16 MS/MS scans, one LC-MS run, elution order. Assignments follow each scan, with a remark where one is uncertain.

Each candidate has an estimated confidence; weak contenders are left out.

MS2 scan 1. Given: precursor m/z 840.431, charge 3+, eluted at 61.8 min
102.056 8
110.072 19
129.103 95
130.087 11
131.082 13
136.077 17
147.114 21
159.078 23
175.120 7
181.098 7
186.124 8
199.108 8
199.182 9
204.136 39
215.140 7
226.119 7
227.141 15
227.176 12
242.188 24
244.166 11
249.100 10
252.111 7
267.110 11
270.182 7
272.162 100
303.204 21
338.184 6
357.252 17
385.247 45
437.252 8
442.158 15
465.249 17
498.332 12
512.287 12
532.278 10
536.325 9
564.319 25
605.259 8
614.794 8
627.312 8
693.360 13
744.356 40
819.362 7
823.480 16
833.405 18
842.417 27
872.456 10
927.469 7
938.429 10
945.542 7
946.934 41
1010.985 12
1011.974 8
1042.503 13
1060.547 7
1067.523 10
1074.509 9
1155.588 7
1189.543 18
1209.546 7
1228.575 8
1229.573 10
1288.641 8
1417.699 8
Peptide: SALILKPTYNEVDSDKPDNDVGK with an M+1 precursor
Estimated confidence: 99%
Could also be: none
Theoretical neutral mass: 2517.2599 Da
Backbone bonds with an ion: 13 of 22
Protein match: UBX domain-containing protein (CAALFM_C101890CA, A0A1D8PCP0)
Protein's organism: Candida albicans
What each peak is:
immonium E 102.056
y1-H2O 129.103
y1-NH3 130.087
a2 131.082
immonium Y 136.077
y1 147.114
b2 159.078
internal PT-H2O 181.098
y2-H2O 186.124
internal PT 199.108
internal LI-CO 199.182
y2 204.136
internal LI 227.176
internal LK 242.188
a3 244.166
b3 272.162
y3 303.204
a4 357.252
b4 385.247
internal PDND 442.158
b5 498.332
y5 532.278
internal PTYNE 605.259
y7 744.356
y8 872.456
y17-NH3(2+) 938.429
y17(2+) 946.934
y18(2+) 1010.985
y19(2+) 1067.523
y10 1074.509
y11 1189.543

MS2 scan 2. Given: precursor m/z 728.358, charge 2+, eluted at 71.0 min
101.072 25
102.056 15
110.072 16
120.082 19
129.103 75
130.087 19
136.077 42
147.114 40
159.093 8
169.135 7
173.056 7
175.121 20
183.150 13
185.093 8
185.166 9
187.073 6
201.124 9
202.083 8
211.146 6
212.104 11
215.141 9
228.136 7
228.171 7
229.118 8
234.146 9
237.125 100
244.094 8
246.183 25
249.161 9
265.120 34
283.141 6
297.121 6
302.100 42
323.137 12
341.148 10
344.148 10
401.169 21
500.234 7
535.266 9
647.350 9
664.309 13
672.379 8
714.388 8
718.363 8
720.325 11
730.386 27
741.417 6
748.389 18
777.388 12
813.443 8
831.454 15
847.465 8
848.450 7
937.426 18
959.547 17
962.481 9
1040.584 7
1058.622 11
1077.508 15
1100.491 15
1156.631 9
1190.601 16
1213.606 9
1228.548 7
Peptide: TYLDDVTGEQVSK with an M+1 precursor
Estimated confidence: 99%
Could also be: none
Theoretical neutral mass: 1453.6937 Da
Backbone bonds with an ion: 8 of 12
Protein match: Lysine--tRNA ligase (KRS1, Q5ADU2)
Protein's organism: Candida albicans
What each peak is:
immonium Q 101.072
immonium E 102.056
y1-H2O 129.103
y1-NH3 130.087
immonium Y 136.077
y1 147.114
y2 234.146
a2 237.125
b2 265.120
internal LDD 344.148
y6 647.350
y7-H2O 730.386
y7 748.389
y8 847.465
y9 962.481
y10 1077.508
y11 1190.601

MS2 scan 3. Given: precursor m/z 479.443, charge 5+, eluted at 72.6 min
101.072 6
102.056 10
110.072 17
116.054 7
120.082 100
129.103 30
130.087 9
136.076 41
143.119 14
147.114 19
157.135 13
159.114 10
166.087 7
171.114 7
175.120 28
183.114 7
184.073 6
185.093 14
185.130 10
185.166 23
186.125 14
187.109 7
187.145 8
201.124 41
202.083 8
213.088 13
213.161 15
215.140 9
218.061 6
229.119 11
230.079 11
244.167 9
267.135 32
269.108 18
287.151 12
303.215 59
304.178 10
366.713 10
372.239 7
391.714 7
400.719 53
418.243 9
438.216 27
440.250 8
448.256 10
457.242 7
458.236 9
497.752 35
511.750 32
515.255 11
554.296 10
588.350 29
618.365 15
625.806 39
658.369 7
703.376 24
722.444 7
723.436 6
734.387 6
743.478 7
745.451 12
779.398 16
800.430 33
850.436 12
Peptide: FRKPEGC[Carbamidomethyl]FLDINDPDGIDKR with an M+1 precursor
Estimated confidence: 99%
Could also be: none
Theoretical neutral mass: 2391.1641 Da
Backbone bonds with an ion: 13 of 19
Protein match: malate dehydrogenase (oxaloacetate-decarboxylating) (MAE1, Q5A4M2)
Protein's organism: Candida albicans
What each peak is:
immonium E 102.056
immonium F 120.082
internal GI-CO 143.119
internal GI 171.114
y1 175.120
internal DP-CO 185.093
internal LD-CO 201.124
internal ND-CO 202.083
internal DP 213.088
internal GC[Carbamidomethyl] 218.061
internal LD 229.119
internal ND 230.079
b2-NH3 287.151
y2 303.215
b2 304.178
y7-H2O(2+) 391.714
y7(2+) 400.719
y3 418.243
b7(2+) 438.216
y8(2+) 458.236
b8(2+) 511.750
y9(2+) 515.255
y5 588.350
b10(2+) 625.806
b5 658.369
y6 703.376
y7 800.430

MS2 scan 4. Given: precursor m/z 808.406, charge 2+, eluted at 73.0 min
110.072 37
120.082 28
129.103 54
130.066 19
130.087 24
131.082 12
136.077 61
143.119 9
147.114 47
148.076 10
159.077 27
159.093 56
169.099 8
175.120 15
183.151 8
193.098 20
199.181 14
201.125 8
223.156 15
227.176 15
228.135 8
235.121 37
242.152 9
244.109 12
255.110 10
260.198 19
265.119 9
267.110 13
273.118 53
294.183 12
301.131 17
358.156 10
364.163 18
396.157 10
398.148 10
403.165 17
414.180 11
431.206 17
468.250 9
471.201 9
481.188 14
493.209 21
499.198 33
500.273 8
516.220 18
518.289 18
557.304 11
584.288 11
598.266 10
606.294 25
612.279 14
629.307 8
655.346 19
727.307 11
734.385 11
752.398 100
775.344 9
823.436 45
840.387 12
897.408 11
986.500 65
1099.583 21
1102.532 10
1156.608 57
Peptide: TGNWGIYAPHEELK with an M+1 precursor
Estimated confidence: 99%
Could also be: none
Theoretical neutral mass: 1613.7838 Da
Backbone bonds with an ion: 11 of 13
Protein match: Major facilitator superfamily multidrug transporter FLU1 (FLU1, G1UB37)
Protein's organism: Candida albicans
What each peak is:
immonium H 110.072
y1-H2O 129.103
y1-NH3 130.087
a2 131.082
immonium Y 136.077
y1 147.114
b2 159.077
immonium W 159.093
internal AP 169.099
internal PH 235.121
internal WG 244.109
b3-H2O 255.110
y2 260.198
internal HE 267.110
b3 273.118
internal NW 301.131
internal GNW 358.156
internal PHE 364.163
internal PHEE 493.209
b5-NH3 499.198
y4-H2O 500.273
b5 516.220
y4 518.289
internal PHEEL 606.294
b6-NH3 612.279
b6 629.307
y5 655.346
y6-H2O 734.385
y6 752.398
b7-NH3 775.344
y7 823.436
y8 986.500
y9 1099.583
y10 1156.608

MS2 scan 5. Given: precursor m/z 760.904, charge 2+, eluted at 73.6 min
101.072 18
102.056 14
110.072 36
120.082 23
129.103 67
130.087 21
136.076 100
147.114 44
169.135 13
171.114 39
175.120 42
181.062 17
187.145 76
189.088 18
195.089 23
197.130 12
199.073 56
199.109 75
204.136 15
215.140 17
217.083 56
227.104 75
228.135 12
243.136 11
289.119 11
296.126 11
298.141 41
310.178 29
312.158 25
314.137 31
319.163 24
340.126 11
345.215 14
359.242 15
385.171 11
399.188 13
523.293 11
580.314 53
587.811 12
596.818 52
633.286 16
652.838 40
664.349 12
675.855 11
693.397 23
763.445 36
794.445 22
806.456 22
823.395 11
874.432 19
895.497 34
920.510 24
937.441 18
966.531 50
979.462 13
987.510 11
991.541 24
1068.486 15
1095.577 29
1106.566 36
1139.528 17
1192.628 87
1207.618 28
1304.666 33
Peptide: TIPTDANGNYIAIR with an M+2 precursor
Estimated confidence: 99%
Could also be: none
Theoretical neutral mass: 1517.7838 Da
Backbone bonds with an ion: 8 of 13
Protein match: Protein EFR3 (EFR3, Q5APG7)
Protein's organism: Candida albicans
What each peak is:
immonium Y 136.076
y1 175.120
a2 187.145
b2-H2O 197.130
b2 215.140
internal PTD-H2O 296.126
internal PTD 314.137
y3 359.242
y12(2+) 652.838
y7 806.456
y8 920.510
y9 991.541
y10 1106.566
y11 1207.618
y12 1304.666

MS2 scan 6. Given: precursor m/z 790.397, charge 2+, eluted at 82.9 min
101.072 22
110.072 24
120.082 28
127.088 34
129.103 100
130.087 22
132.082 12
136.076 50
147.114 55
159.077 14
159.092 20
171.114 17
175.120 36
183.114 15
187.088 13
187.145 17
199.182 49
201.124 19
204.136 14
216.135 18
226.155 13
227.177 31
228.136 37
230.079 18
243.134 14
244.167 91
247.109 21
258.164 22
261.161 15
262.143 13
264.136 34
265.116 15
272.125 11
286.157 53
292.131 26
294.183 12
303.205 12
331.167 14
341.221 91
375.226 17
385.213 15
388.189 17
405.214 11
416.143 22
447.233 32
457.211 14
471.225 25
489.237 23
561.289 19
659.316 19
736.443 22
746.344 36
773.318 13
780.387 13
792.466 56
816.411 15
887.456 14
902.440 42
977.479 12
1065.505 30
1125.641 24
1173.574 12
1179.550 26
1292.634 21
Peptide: no reliable match

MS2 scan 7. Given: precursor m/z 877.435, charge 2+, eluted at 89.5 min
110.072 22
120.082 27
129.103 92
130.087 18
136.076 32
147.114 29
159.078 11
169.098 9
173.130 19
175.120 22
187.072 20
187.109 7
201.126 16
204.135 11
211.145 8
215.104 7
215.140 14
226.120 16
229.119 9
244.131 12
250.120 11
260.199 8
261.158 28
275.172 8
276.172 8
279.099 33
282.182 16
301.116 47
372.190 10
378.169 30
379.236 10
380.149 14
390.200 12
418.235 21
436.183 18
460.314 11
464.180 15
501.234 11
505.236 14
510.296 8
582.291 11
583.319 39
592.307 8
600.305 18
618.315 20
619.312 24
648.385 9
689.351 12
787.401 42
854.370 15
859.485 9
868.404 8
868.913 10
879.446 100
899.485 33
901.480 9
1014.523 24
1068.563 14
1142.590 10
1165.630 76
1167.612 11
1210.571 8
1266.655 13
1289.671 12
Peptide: DANYFKDPIALDENK with an M+1 precursor
Estimated confidence: 99%
Could also be: none
Theoretical neutral mass: 1751.8366 Da
Backbone bonds with an ion: 12 of 14
Protein match: Pom152p (POM152, A0A1D8PG44)
Protein's organism: Candida albicans
What each peak is:
immonium F 120.082
y1-H2O 129.103
y1-NH3 130.087
immonium Y 136.076
y1 147.114
a2 159.078
b2 187.072
y2-NH3 244.131
y2 261.158
internal PIA 282.182
b3 301.116
y3-H2O 372.190
y3 390.200
a4 436.183
b4 464.180
y4 505.236
internal PIALD 510.296
y5-H2O 600.305
y5 618.315
y6 689.351
b7 854.370
precursor-NH3(2+) 868.404
precursor-NH3(2+) 13C 868.913
y8 899.485
y9 1014.523
y10 1142.590
y11 1289.671

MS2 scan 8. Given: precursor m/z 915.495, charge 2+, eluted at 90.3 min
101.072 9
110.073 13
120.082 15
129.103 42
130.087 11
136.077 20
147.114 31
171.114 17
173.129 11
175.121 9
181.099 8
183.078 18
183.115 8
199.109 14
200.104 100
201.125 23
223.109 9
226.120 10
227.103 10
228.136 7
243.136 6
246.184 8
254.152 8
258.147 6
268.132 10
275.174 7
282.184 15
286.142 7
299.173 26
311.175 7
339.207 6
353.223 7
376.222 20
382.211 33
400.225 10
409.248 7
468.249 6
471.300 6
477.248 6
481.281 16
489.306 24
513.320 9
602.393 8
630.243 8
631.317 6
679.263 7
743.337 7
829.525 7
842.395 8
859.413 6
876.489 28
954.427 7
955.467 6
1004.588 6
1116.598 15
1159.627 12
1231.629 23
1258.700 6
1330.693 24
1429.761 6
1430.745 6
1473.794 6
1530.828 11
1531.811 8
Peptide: AQVTVVDGDDNLILTQK with an M+1 precursor
Estimated confidence: 99%
Could also be: none
Theoretical neutral mass: 1827.9578 Da
Backbone bonds with an ion: 12 of 16
Protein match: Homoaconitase, mitochondrial (LYS4, Q5A644)
Protein's organism: Candida albicans
What each peak is:
immonium Q 101.072
y1-H2O 129.103
y1-NH3 130.087
y1 147.114
internal VT-CO 173.129
b2-NH3 183.078
internal VT-H2O 183.115
b2 200.104
internal VT 201.125
internal QV 228.136
y2-NH3 258.147
y2 275.174
b3 299.173
y3 376.222
b4-H2O 382.211
b4 400.225
y4-H2O 471.300
b5-H2O 481.281
y4 489.306
y5 602.393
y7 829.525
y10 1116.598
y11 1231.629
y12 1330.693
y13 1429.761
y14 1530.828

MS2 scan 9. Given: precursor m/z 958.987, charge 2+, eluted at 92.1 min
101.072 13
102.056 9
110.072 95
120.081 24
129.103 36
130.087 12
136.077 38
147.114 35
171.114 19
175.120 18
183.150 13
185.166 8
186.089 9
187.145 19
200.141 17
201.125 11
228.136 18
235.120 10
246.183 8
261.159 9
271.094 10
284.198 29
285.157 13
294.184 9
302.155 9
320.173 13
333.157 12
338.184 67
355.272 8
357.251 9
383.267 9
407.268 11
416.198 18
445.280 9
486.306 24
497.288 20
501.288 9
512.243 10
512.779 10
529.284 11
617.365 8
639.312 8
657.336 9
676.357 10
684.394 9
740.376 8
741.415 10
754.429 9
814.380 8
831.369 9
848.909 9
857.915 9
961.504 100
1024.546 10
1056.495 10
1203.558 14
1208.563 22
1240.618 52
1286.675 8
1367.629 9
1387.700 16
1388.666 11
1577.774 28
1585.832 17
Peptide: MGINIFPC[Carbamidomethyl]GATHGTGLAAK with an M+1 precursor
Estimated confidence: 90%
Could also be: none
Theoretical neutral mass: 1914.9444 Da
Backbone bonds with an ion: 7 of 18
Protein match: 3-hydroxyisobutyrate dehydrogenase (HPD1, A0A1D8PQ07)
Protein's organism: Candida albicans
What each peak is:
immonium H 110.072
immonium F 120.081
y1-H2O 129.103
y1-NH3 130.087
y1 147.114
y2-H2O 200.141
y2-NH3 201.125
internal GIN 285.157
b3 302.155
b4 416.198
a5 501.288
b5 529.284
y7 617.365
b6 676.357
y8 754.429
y13 1240.618
y14 1387.700

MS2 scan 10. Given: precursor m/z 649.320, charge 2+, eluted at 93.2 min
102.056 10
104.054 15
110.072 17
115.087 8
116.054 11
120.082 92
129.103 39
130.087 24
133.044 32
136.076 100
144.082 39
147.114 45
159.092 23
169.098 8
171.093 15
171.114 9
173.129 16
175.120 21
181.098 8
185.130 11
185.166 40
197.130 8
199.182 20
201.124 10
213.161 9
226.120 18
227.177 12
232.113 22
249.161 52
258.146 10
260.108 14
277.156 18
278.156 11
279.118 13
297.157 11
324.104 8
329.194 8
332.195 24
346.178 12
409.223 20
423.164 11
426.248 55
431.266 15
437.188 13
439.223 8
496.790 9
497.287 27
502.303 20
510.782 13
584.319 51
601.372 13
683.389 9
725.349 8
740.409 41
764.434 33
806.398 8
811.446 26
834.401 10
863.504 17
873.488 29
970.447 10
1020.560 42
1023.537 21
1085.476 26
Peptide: VIDGALGGEWMK plus a sodium ion in place of a proton (+21.982 Da), site not determined
Estimated confidence: 40%
Could also be: anything else - 60%
What each peak is:
immonium M 104.054
y1-H2O 129.103
y1-NH3 130.087
y1 147.114
immonium W 159.092
a2 185.166
b2 213.161
y2 278.156
b9 834.401
y9 970.447
y10 1085.476

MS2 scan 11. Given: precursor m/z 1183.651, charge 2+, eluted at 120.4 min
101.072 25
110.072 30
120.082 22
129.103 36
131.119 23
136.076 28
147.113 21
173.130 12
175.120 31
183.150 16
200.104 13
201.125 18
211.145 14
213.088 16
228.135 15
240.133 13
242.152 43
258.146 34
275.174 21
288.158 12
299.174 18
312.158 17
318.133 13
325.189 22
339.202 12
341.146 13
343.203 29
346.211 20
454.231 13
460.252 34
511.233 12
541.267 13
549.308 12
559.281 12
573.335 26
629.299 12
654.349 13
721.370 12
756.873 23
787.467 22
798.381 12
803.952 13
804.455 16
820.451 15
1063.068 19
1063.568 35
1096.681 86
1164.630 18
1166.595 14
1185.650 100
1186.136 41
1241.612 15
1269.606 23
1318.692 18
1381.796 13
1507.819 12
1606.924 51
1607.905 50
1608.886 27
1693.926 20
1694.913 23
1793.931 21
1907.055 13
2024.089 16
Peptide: IQTESLSPEFHPIVTLINAQK with an M+1 precursor
Estimated confidence: 99%
Could also be: none
Theoretical neutral mass: 2364.2689 Da
Backbone bonds with an ion: 12 of 20
Protein match: Skg3/CAF120-like PH-like domain-containing protein (CAALFM_C203020CA, Q5A0L2)
Protein's organism: Candida albicans
What each peak is:
immonium Q 101.072
immonium H 110.072
immonium F 120.082
y1-H2O 129.103
y1 147.113
b2 242.152
y2-NH3 258.146
y2 275.174
internal SLS 288.158
internal INA 299.174
internal TES 318.133
b3-H2O 325.189
b3 343.203
y3 346.211
b4-H2O 454.231
y4 460.252
internal PEFH 511.233
b5-H2O 541.267
b5 559.281
y5 573.335
b6-H2O 654.349
internal PEFHPI 721.370
y7 787.467
y14(2+) 803.952
y14(2+) 13C 804.455
y10 1096.681
b11 1269.606
y14 1606.924
y15 1693.926

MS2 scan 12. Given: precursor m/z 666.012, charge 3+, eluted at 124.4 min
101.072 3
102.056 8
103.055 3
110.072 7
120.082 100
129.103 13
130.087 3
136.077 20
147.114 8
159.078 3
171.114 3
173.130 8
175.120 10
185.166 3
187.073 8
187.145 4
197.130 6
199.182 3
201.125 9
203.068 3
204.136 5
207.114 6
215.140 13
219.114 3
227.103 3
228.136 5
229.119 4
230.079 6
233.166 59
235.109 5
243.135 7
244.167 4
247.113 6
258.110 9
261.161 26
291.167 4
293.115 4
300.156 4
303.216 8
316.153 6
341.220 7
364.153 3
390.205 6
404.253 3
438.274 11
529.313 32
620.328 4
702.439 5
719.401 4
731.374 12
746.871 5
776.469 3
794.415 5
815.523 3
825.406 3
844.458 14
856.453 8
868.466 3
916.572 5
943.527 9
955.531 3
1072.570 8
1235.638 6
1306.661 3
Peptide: FLEIGEAYEVLSDPEKR with an M+1 precursor
Estimated confidence: 99%
Could also be: none
Theoretical neutral mass: 1993.9997 Da
Backbone bonds with an ion: 12 of 16
Protein match: DnaJ-related protein SCJ1 (CAALFM_C601460CA, A0A1D8PPM1)
Protein's organism: Candida albicans
What each peak is:
immonium E 102.056
immonium F 120.082
immonium Y 136.077
internal GE-CO 159.078
internal IG 171.114
internal LS-CO 173.130
y1 175.120
internal GE 187.073
internal LS 201.125
internal SD 203.068
internal AY-CO 207.114
internal LE-CO 215.140
internal PE 227.103
internal EV 229.119
a2 233.166
internal AY 235.109
internal LE 243.135
internal GEA 258.110
b2 261.161
internal YE 293.115
internal EIG 300.156
y2 303.216
internal LSD 316.153
internal EAY 364.153
b3 390.205
y4 529.313
y6 731.374
y13(2+) 746.871
y14-H2O(2+) 794.415
y7 844.458
y8 943.527
y9 1072.570
y10 1235.638
y11 1306.661

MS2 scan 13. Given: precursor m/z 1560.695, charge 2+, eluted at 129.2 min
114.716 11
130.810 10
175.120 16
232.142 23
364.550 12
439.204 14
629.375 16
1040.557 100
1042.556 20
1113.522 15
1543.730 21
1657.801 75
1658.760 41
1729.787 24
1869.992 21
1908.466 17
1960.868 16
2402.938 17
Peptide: SDNSGGSYGGTM[Oxidation]IFAPEEFDPENAGLQVGR with an M+2 precursor
Estimated confidence: 45%
Could also be: SDN[Deamidated]SGGSYGGTM[Oxidation]IFAPEEFDPENAGLQVGR with an M+1 precursor - 15%; anything else - 40%
Either deamidation, or the instrument picked a heavier isotope.
What each peak is, assuming the first:
y1 175.120
y2 232.142
y6 629.375
y10 1040.557
y14-NH3 1543.730
y15 1657.801

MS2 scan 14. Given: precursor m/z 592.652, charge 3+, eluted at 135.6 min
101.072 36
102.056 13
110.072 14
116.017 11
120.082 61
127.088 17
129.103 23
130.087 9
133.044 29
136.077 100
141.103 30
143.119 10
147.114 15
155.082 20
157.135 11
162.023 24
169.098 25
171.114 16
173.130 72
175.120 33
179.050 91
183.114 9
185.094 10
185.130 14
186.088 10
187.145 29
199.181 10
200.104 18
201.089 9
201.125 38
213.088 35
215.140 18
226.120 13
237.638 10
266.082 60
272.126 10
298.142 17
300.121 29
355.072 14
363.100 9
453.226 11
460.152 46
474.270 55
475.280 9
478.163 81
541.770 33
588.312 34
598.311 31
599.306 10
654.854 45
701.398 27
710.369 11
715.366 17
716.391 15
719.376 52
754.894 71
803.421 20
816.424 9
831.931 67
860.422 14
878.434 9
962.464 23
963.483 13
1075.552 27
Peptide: no peptide assigned

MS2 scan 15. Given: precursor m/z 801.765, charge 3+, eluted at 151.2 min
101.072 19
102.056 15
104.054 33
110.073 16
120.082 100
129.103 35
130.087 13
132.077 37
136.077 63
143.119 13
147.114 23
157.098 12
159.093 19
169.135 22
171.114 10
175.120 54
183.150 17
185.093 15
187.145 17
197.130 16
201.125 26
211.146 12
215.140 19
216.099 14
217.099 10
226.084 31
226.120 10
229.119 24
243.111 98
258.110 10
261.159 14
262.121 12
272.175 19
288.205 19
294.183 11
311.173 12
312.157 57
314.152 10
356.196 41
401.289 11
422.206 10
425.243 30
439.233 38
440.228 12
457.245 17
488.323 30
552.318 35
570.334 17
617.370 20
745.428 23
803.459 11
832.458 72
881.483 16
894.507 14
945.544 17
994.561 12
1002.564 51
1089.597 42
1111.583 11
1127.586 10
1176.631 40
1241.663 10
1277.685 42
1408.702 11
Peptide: NQITLPVDLMTSSGLSQESLLR with an M+1 precursor
Estimated confidence: 99%
Could also be: none
Theoretical neutral mass: 2401.2523 Da
Backbone bonds with an ion: 18 of 21
Protein match: NADH dehydrogenase (Ubiquinone) complex I, assembly factor 6 (NDU1, A0A1D8PJ15)
Protein's organism: Candida albicans
What each peak is:
immonium Q 101.072
immonium E 102.056
immonium M 104.054
internal GL-CO 143.119
internal PV-CO 169.135
internal GL 171.114
y1 175.120
internal LP-CO 183.150
internal IT-CO 187.145
internal PV 197.130
internal LS 201.125
internal LP 211.146
internal IT 215.140
internal SQ 216.099
b2-NH3 226.084
internal DL 229.119
b2 243.111
internal QE 258.110
y2 288.205
internal PVD 312.157
b3 356.196
y3 401.289
internal LPVD 425.243
b4-H2O 439.233
b4 457.245
y4 488.323
b5-H2O 552.318
b5 570.334
y5 617.370
y6 745.428
y7 832.458
b8 881.483
y8 945.544
b9 994.561
y9 1002.564
y10 1089.597
y11 1176.631
y12 1277.685

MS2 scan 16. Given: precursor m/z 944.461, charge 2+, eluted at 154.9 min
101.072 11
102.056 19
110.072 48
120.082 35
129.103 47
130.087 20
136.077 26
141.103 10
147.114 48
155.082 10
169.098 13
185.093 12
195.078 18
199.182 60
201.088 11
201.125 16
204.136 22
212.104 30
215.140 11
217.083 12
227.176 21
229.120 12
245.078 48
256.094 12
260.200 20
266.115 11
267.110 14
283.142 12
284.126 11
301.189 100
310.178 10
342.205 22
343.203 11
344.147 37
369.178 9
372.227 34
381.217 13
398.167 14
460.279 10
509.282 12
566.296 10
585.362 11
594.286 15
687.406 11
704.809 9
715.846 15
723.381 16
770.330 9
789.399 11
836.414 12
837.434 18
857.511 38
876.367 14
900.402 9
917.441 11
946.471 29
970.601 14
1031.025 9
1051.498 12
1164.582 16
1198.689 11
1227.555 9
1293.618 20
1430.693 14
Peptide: DEVLHEIFDEAEAELK with an M+1 precursor
Estimated confidence: 99%
Could also be: none
Theoretical neutral mass: 1885.8945 Da
Backbone bonds with an ion: 11 of 15
Protein match: V-type proton ATPase subunit E (VMA4, O94072)
Protein's organism: Candida albicans
What each peak is:
immonium E 102.056
immonium H 110.072
immonium F 120.082
y1-H2O 129.103
y1-NH3 130.087
y1 147.114
a2 217.083
b2 245.078
y2 260.200
internal EVL 342.205
b3 344.147
y4 460.279
a5 566.296
b5 594.286
y12(2+) 715.846
y7 789.399
b7 836.414
y9 1051.498
y10 1164.582
b10 1227.555
y11 1293.618
y12 1430.693

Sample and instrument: The analysed material came from Candida albicans. Experimental condition: material: isolated mitochondria; extract: FASP trypsin digest. Proteolytic enzyme: trypsin. The fragmentation method was HCD, and the measurements were made on LTQ Orbitrap Elite.